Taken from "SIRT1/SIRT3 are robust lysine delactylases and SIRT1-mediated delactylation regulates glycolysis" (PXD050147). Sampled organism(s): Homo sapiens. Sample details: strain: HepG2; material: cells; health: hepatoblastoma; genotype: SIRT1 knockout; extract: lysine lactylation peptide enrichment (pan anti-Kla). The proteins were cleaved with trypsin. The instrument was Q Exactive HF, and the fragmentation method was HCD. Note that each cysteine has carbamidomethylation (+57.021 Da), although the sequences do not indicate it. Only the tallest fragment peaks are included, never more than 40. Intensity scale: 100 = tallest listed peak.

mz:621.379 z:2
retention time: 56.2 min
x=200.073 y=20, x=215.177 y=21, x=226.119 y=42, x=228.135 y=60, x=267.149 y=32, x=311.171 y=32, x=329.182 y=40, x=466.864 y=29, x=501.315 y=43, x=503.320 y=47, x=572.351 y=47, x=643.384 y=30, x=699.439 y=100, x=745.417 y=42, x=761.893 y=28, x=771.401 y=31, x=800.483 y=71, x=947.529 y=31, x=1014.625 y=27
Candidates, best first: {"LNTITPVVGK(+72.02)K": 0.80, "LNTITPVVGKK(+72.02)": 0.05}
Observed mass: 1240.743 Da
Fragment assignments, taking the likeliest candidate:
503.320 y4
699.439 y6
800.483 y7
1014.625 y9
228.135 b2
329.182 b3
311.171 b3-H2O